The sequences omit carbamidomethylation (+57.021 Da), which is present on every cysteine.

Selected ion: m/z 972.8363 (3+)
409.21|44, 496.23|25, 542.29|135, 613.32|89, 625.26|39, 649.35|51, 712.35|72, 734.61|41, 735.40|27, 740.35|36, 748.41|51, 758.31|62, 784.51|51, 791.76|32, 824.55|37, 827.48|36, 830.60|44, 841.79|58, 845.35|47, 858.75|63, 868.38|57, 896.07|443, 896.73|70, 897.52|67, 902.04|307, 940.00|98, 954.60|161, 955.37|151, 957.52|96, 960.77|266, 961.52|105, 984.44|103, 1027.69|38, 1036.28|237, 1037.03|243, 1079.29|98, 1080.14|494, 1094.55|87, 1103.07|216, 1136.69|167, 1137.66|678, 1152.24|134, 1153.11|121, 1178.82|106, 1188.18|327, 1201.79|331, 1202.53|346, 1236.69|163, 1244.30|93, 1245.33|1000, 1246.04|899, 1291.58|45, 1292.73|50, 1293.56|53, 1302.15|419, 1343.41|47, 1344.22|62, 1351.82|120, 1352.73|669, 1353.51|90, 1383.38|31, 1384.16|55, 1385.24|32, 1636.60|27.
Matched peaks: [(542.29, "y4"), (613.32, "y5 +A"), (712.35, "y6 +V"), (984.44, "y9 +SNA"), (791.76, "y14 2+"), (1037.03, "y18 2+"), (1080.14, "y19 2+ +S"), (1137.66, "y20 2+ +D"), (1202.53, "y21 2+ +E"), (1245.33, "y22 2+ +S"), (1302.15, "y23 2+ +L"), (1352.73, "y24 2+ +T"), (940.00, "y25 3+ +L"), (758.31, "b7"), (845.35, "b8 +S"), (1103.07, "b20 2+"), (1188.18, "b22 2+ +VA"), (1027.69, "y18-H2O 2+"), (409.21, "b4-H2O"), (496.23, "b5-H2O"), (625.26, "b6-H2O"), (740.35, "b7-H2O"), (827.48, "b8-H2O"), (784.51, "b14-H2O 2+"), (1236.69, "b23 2+ or y22-H2O 2+")]
Rank 1: VLTLSEDSPYETLHSFISNAVAPFFK(+4.03) (confidence 0.99)
Mass error: -0.8 ppm
Matched intensity: 52%
Bond coverage: 13 of 25
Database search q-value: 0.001
Protein's organism: Homo sapiens
Measured neutral mass: 2915.487 Da

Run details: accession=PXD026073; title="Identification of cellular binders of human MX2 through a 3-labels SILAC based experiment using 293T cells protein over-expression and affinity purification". Source organism: Homo sapiens. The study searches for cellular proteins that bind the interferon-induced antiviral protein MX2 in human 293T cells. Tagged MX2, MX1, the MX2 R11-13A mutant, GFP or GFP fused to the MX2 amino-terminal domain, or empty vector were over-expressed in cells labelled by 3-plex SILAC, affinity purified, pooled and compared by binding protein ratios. The sample: strain: 293T; material: cell lysate; extract: streptavidin affinity purification. Protease used: trypsin. Data acquired on LTQ Orbitrap Velos. The fragment scans are low resolution (about ±0.5 m/z).